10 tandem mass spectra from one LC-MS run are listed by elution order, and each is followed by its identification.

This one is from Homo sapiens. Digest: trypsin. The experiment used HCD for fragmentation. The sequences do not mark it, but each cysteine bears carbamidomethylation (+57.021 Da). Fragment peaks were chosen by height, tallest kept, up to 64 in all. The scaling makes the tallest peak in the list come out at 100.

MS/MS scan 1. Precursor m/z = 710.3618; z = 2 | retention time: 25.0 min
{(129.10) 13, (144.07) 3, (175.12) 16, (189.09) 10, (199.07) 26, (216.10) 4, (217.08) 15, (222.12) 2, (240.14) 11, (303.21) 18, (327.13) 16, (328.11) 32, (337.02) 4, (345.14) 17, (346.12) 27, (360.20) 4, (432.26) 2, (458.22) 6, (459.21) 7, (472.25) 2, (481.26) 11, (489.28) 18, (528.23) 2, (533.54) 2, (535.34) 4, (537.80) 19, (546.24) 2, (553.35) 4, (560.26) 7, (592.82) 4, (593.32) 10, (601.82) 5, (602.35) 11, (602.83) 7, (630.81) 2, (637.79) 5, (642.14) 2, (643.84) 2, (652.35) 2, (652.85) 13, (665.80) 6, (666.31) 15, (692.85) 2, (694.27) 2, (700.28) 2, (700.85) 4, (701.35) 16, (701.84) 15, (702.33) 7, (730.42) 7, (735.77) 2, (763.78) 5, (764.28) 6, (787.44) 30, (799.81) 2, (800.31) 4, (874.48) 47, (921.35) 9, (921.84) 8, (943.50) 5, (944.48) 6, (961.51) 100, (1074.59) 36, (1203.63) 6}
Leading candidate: DTQ[+0.9840]LSSGQLGEKR
Estimated confidence: secure
Modifications: deamidation on Q3
Share of listed intensity explained: 71%
Marked peaks: 175.12 [y1], 189.09 [a2], 199.07 [b2-H2O], 217.08 [b2], 303.21 [y2], 328.11 [b3-H2O], 346.12 [b3], 432.26 [y3], 459.21 [b4], 472.25 [y4-NH3], 481.26 [y9^2], 489.28 [y4], 528.23 [b5-H2O], 537.80 [y10^2], 546.24 [b5], 593.32 [y11-H2O^2], 643.84 [y12-H2O^2], 652.85 [y12^2], 701.35 [precursor-H2O^2], 701.84 [precursor-NH3^2], 730.42 [y6], 787.44 [y7], 874.48 [y8], 943.50 [y9-H2O], 944.48 [y9-NH3], 961.51 [y9], 1074.59 [y10], 1203.63 [y11]

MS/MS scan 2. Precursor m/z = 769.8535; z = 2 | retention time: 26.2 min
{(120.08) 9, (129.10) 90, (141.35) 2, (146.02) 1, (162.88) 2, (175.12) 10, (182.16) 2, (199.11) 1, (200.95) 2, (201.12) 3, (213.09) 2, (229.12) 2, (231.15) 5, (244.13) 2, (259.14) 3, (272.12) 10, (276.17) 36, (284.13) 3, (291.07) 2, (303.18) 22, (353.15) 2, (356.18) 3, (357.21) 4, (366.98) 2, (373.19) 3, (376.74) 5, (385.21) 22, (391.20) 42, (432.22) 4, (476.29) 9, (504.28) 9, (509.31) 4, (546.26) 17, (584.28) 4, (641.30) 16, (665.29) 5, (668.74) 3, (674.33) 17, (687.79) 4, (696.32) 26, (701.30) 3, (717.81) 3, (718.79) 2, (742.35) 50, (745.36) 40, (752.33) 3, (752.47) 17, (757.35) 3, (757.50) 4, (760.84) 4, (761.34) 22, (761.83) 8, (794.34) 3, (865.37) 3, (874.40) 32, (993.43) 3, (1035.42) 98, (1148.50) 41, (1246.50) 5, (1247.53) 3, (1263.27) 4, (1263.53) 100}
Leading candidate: FKDICEAQ[+0.9840]NEQR
Estimated confidence: secure
Modifications: deamidation on Q8
Share of listed intensity explained: 55%
Marked peaks: 120.08 [Imm-F], 175.12 [y1], 201.12 [int. DI-CO], 229.12 [int. DI], 244.13 [int. KD], 259.14 [b2-NH3], 276.17 [b2], 303.18 [y2], 357.21 [int. KDI], 373.19 [b3-H2O], 391.20 [b3], 432.22 [y3], 476.29 [a4], 504.28 [b4], 546.26 [y4], 696.32 [y11^2], 761.34 [precursor-NH3^2], 993.43 [b8], 1035.42 [y8], 1148.50 [y9], 1246.50 [y10-NH3], 1263.53 [y10]

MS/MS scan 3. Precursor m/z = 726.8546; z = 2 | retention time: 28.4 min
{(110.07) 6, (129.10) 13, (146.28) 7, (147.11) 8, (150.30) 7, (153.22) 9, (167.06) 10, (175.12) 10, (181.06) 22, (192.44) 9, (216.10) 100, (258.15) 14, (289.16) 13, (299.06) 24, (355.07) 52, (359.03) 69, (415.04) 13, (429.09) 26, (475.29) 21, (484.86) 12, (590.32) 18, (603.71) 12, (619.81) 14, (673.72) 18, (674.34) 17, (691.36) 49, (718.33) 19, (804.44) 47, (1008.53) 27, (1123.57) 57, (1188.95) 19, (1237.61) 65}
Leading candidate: SQNN[+0.9840]GFLTDAKEK
Estimated confidence: secure
Modifications: deamidation on N4
Share of listed intensity explained: 56%
Marked peaks: 129.10 [y1-H2O], 147.11 [y1], 216.10 [b2], 258.15 [y2-H2O], 475.29 [y4], 590.32 [y5], 674.34 [y6-NH3], 691.36 [y6], 718.33 [precursor-NH3^2], 804.44 [y7], 1008.53 [y9], 1123.57 [y10], 1237.61 [y11]

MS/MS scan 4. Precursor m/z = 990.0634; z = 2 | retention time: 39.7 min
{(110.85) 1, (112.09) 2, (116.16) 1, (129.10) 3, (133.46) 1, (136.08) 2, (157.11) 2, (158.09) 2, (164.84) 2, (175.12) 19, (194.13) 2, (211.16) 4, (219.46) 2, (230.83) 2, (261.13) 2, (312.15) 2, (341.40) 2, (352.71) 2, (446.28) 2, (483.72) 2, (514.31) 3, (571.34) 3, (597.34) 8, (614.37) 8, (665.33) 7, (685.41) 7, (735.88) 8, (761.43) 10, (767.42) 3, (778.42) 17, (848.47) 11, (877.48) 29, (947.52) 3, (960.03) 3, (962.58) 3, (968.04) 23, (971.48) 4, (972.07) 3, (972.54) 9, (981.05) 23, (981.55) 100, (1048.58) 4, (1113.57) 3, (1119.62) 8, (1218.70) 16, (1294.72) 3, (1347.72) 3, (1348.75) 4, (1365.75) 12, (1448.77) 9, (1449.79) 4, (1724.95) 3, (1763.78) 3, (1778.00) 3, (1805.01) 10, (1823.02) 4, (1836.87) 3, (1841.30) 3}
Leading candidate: RVFKTEVATVYAPALSAR
Estimated confidence: secure
Modifications: none
Share of listed intensity explained: 64%
Marked peaks: 112.09 [Imm-R-NH3], 136.08 [Imm-Y], 157.11 [y1-H2O], 158.09 [y1-NH3], 175.12 [y1], 446.28 [y4], 514.31 [b4-NH3], 597.34 [y6-NH3], 614.37 [y6], 685.41 [y7], 761.43 [b6], 767.42 [b14^2], 848.47 [y8], 947.52 [y9], 981.05 [precursor-H2O^2], 981.55 [precursor-NH3^2], 1048.58 [y10], 1119.62 [y11], 1218.70 [y12], 1294.72 [b11], 1347.72 [y13], 1348.75 [b12-NH3], 1365.75 [b12], 1448.77 [y14], 1805.01 [b17], 1823.02 [y17]

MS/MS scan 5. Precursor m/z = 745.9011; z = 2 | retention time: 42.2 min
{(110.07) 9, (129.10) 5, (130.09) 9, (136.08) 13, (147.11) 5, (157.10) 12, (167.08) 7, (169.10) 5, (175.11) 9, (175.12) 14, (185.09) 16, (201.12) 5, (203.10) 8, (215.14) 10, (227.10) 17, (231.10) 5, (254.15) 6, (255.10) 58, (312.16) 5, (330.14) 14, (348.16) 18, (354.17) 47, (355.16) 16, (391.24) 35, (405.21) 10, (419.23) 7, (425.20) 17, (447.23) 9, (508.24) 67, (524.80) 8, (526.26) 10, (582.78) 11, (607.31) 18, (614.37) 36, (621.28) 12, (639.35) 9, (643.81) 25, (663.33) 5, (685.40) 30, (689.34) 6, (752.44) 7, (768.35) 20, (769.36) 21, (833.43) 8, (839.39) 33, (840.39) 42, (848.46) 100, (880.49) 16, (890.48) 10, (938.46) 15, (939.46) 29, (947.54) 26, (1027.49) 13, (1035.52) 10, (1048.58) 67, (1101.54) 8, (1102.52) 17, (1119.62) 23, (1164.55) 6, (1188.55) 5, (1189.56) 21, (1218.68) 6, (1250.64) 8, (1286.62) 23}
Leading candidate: [+42.0106]-TEVATVYAPALSAR
Estimated confidence: secure
Modifications: acetylation on the N-terminus
Share of listed intensity explained: 38%
Marked peaks: 136.08 [Imm-Y], 175.12 [y1], 255.10 [b2-H2O], 354.17 [b3-H2O], 425.20 [b4-H2O], 524.80 [y10^2], 614.37 [y6], 685.40 [y7], 848.46 [y8], 947.54 [y9], 1048.58 [y10], 1119.62 [y11], 1218.68 [y12]

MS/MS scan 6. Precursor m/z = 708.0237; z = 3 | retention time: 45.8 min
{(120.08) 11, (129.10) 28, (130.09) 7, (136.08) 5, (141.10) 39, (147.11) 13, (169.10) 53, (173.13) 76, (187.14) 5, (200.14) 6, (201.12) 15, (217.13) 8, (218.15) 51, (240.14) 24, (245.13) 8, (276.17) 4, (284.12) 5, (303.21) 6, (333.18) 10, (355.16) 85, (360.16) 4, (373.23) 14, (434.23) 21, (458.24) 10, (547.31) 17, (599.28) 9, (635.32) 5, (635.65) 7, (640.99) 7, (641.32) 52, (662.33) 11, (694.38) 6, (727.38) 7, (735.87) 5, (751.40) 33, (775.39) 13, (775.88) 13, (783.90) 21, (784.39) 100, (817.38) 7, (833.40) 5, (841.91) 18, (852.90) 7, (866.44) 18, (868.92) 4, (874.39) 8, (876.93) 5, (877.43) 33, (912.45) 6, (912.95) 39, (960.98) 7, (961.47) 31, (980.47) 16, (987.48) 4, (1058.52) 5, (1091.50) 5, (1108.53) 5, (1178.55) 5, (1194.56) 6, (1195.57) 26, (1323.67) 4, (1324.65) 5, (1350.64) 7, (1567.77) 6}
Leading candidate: SLPAADPFKSQNN[+0.9840]GFLTDAK
Estimated confidence: secure
Modifications: deamidation on N13
Share of listed intensity explained: 88%
Marked peaks: 120.08 [Imm-F], 129.10 [y1-H2O], 130.09 [y1-NH3], 141.10 [int. PA-CO], 147.11 [y1], 169.10 [int. PA], 173.13 [a2], 200.14 [y2-H2O], 201.12 [b2], 217.13 [int. PF-CO], 218.15 [y2], 240.14 [int. PAA], 245.13 [int. PF], 276.17 [int. FK], 284.12 [int. ADP], 333.18 [y3], 355.16 [int. PAAD], 360.16 [int. DPF], 373.23 [int. PFK], 434.23 [y4], 458.24 [int. KSQN], 547.31 [y5], 599.28 [int. PAADPF], 641.32 [y18^3], 662.33 [y12^2], 694.38 [y6], 735.87 [y13^2], 751.40 [y7], 775.39 [y14-H2O^2], 775.88 [y14-NH3^2], 784.39 [y14^2], 833.40 [y15-NH3^2], 841.91 [y15^2], 866.44 [y8], 868.92 [y16-NH3^2], 877.43 [y16^2], 912.95 [y17^2], 961.47 [y18^2], 980.47 [y9], 1091.50 [y10-NH3], 1108.53 [y10], 1178.55 [y11-NH3], 1195.57 [y11], 1323.67 [y12], 1567.77 [y14]

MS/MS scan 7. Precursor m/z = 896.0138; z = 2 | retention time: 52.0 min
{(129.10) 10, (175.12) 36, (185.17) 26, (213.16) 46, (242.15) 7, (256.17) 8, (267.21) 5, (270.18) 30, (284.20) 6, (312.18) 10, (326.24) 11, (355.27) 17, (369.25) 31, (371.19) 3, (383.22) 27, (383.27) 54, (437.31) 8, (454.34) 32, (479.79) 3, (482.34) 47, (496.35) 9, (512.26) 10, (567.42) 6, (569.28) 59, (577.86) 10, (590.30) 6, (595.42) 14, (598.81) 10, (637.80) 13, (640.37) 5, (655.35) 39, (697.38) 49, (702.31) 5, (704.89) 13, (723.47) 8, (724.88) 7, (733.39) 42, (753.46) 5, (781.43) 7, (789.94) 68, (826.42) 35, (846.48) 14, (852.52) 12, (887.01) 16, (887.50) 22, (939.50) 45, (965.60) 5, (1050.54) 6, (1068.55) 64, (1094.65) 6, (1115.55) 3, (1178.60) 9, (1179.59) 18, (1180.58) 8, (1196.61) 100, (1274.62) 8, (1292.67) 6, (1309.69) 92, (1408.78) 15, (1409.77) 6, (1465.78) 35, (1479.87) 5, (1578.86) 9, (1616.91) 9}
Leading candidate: VLLGVIQELEKGEAHR
Estimated confidence: secure
Modifications: none
Share of listed intensity explained: 88%
Marked peaks: 175.12 [y1], 185.17 [a2], 213.16 [b2], 242.15 [int. IQ], 270.18 [int. LGV], 284.20 [int. LLG], 312.18 [y2], 326.24 [b3], 355.27 [a4], 371.19 [int. IQE], 383.22 [y3], 383.27 [b4], 454.34 [a5], 482.34 [b5], 512.26 [y4], 567.42 [a6], 569.28 [y5], 590.30 [y10-NH3^2], 595.42 [b6], 598.81 [y10^2], 655.35 [y11^2], 697.38 [y6], 704.89 [y12^2], 723.47 [b7], 724.88 [y13-NH3^2], 733.39 [y13^2], 781.43 [y14-NH3^2], 789.94 [y14^2], 826.42 [y7], 846.48 [y15^2], 852.52 [b8], 887.01 [precursor-H2O^2], 887.50 [precursor-NH3^2], 939.50 [y8], 965.60 [b9], 1050.54 [y9-H2O], 1068.55 [y9], 1094.65 [b10], 1178.60 [y10-H2O], 1179.59 [y10-NH3], 1196.61 [y10], 1292.67 [y11-NH3], 1309.69 [y11], 1465.78 [y13], 1578.86 [y14], 1616.91 [b15]

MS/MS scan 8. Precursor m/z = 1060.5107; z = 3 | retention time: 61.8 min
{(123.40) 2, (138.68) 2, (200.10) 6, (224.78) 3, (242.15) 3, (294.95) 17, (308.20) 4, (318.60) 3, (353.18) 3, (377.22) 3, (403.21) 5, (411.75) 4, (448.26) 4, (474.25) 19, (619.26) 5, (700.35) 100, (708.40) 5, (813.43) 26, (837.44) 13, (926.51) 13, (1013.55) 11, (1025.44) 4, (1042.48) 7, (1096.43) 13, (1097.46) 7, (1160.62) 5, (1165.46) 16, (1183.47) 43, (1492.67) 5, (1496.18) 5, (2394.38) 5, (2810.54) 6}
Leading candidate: [+42.0106]-MEAEEAQHGASPPISAIEEFSIIPEAPMR
Estimated confidence: probable
Modifications: acetylation on the N-terminus
Share of listed intensity explained: 72%
Marked peaks: 200.10 [int. AQ], 308.20 [int. PPI], 353.18 [int. ASPP], 403.21 [y3], 474.25 [y4], 700.35 [y6], 813.43 [y7], 926.51 [y8], 1013.55 [y9], 1096.43 [b10], 1160.62 [y10], 1165.46 [b11-H2O], 1183.47 [b11]

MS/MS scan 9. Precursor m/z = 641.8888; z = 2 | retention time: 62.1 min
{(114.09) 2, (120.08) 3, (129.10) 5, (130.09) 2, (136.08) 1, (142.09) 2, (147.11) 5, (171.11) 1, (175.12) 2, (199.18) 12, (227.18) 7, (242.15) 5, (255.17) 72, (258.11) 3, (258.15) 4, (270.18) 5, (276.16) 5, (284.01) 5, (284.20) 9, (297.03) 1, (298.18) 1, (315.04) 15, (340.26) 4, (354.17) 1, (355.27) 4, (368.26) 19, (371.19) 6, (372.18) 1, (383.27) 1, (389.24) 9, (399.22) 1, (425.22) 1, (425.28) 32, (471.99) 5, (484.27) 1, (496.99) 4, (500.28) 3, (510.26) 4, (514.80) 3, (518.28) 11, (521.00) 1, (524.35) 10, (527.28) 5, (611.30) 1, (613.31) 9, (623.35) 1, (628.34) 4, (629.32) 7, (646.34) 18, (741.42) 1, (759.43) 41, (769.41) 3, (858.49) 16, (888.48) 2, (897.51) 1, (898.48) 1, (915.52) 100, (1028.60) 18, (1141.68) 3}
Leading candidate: [+42.0106]-VLLGVIQELEK
Estimated confidence: secure
Modifications: acetylation on the N-terminus
Share of listed intensity explained: 84%
Marked peaks: 114.09 [a1], 129.10 [y1-H2O], 130.09 [y1-NH3], 142.09 [b1], 147.11 [y1], 171.11 [int. LG], 227.18 [a2], 242.15 [int. IQ], 255.17 [b2], 258.11 [int. QE], 258.15 [y2-H2O], 270.18 [int. LGV], 276.16 [y2], 284.20 [int. LLG], 340.26 [a3], 354.17 [int. ELE-H2O], 368.26 [b3], 371.19 [int. IQE], 372.18 [int. ELE], 383.27 [int. LLGV], 389.24 [y3], 425.28 [b4], 484.27 [int. IQEL], 514.80 [y9^2], 518.28 [y4], 524.35 [b5], 628.34 [y5-H2O], 629.32 [y5-NH3], 646.34 [y5], 741.42 [y6-H2O], 759.43 [y6], 858.49 [y7], 897.51 [y8-H2O], 898.48 [y8-NH3], 915.52 [y8], 1028.60 [y9], 1141.68 [y10]

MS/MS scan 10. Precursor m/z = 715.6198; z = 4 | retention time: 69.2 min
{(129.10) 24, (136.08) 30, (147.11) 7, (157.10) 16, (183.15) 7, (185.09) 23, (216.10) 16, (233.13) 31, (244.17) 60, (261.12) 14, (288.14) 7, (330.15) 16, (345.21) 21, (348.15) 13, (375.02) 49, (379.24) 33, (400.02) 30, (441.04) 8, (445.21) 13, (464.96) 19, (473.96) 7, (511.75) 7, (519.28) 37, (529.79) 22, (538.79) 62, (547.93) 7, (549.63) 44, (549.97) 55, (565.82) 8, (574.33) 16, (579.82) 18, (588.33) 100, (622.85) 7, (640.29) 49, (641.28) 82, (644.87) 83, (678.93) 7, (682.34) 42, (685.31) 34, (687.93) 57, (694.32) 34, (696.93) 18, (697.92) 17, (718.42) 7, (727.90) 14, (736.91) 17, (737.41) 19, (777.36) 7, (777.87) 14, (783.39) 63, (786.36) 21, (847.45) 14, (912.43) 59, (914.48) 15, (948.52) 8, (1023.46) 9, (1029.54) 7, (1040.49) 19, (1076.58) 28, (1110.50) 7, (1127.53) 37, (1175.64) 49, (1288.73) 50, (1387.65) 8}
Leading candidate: KLHPIEETQVIPSPYSQETYSSTPK
Estimated confidence: secure
Modifications: none
Share of listed intensity explained: 68%
Marked peaks: 129.10 [y1-H2O], 136.08 [Imm-Y], 147.11 [y1], 157.10 [int. PS-CO], 185.09 [int. PS], 216.10 [int. SQ], 233.13 [int. PY-CO], 244.17 [y2], 261.12 [int. PY], 330.15 [int. SPY-H2O], 345.21 [y3], 348.15 [int. SPY], 379.24 [b3], 511.75 [y9-H2O^2], 519.28 [y5], 529.79 [b9-H2O^2], 538.79 [b9^2], 579.82 [b10-NH3^2], 588.33 [b10^2], 644.87 [b11^2], 682.34 [y6], 685.31 [y12-H2O^2], 694.32 [y12^2], 718.42 [b6], 727.90 [b13-H2O^2], 736.91 [b13^2], 737.41 [b13^2 iso1], 777.36 [y14-H2O^2], 783.39 [y7], 786.36 [y14^2], 912.43 [y8], 948.52 [b8], 1023.46 [y9-NH3], 1040.49 [y9], 1076.58 [b9], 1110.50 [y10-NH3], 1127.53 [y10], 1175.64 [b10], 1288.73 [b11], 1387.65 [y12]